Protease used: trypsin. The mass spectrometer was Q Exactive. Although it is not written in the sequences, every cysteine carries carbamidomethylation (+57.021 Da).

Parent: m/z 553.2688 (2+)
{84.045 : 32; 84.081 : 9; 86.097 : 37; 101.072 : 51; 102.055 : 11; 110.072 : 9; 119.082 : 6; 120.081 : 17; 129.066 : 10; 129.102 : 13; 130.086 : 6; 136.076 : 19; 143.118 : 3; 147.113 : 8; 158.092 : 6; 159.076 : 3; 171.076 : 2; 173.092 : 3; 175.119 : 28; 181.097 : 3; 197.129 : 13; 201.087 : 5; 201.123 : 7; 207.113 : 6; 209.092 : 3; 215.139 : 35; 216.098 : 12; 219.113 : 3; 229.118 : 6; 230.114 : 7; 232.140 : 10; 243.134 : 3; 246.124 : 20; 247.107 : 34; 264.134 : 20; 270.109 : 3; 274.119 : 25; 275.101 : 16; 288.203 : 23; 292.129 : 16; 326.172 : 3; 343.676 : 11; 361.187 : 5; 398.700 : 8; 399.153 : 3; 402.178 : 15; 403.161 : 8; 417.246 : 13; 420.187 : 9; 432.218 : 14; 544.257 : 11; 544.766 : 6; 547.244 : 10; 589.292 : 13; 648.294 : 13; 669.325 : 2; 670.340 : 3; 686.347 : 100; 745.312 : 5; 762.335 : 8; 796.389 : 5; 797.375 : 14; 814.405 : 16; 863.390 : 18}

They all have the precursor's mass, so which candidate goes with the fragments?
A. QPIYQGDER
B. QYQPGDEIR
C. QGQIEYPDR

B
A count of matched b and y ions gives 1 for A, 9 for B and 1 for C.

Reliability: 0.99
Peak annotations: y1 = 175.119, y2 = 288.203, y3 = 417.246, y5 = 589.292, y6 = 686.347, y6++ = 343.676, y7 = 814.405, b2 = 292.129, b3 = 420.187, y1-NH3 = 158.092, y6-NH3 = 669.325, y7-H2O = 796.389, y7-NH3 = 797.375, y7-H2O++ = 398.700, b2-H2O = 274.119, b2-NH3 = 275.101, b3-H2O = 402.178, b3-NH3 = 403.161, a1 = 101.072, a2 = 264.134, precursor-H2O++ = 544.257, int. EI-CO = 215.139, int. EI = 243.134, int. PGD = 270.109, int. PGDE = 399.153, E-H2O immonium = 84.045, L/I immonium = 86.097, E immonium = 102.055, Y immonium = 136.076